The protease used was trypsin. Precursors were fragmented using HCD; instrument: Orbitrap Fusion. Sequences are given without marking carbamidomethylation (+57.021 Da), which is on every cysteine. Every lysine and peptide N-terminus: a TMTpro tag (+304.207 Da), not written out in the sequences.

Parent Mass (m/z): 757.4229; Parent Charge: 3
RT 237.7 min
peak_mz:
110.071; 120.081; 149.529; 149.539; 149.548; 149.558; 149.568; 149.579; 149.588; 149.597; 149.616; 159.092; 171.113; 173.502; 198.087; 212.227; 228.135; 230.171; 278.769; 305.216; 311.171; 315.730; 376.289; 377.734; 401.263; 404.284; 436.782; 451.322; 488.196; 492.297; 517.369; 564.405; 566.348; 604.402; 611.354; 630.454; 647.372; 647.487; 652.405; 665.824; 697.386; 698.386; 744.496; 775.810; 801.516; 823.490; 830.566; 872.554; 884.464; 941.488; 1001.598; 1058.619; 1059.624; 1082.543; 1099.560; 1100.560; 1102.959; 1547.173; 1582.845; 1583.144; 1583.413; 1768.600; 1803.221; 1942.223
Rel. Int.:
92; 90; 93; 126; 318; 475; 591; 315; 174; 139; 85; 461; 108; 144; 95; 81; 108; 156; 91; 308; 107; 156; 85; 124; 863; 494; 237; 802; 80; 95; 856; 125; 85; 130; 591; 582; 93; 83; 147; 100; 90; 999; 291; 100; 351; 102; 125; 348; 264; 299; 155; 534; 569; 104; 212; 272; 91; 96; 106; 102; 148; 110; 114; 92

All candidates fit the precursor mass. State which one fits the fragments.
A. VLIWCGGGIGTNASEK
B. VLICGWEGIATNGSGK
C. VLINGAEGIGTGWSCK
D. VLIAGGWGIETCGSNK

C
Matched b and y fragment ions: 4 for A, 5 for B, 14 for C and 7 for D.

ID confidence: very high
Peak assignments: imm(W) (159.092); GI internal (171.113); IN internal (228.135); whole tag (305.216); a1 (376.289); b1 (404.284); y1 (451.322); b2 (517.369); y2 (611.354); b3 (630.454); y3 (698.386); b4 (744.496); b5 (801.516); b6 (872.554); y4 (884.464); y5 (941.488); b7 (1001.598); b8 (1058.619); b8 13C (1059.624); y7 (1099.560); y7 13C (1100.560)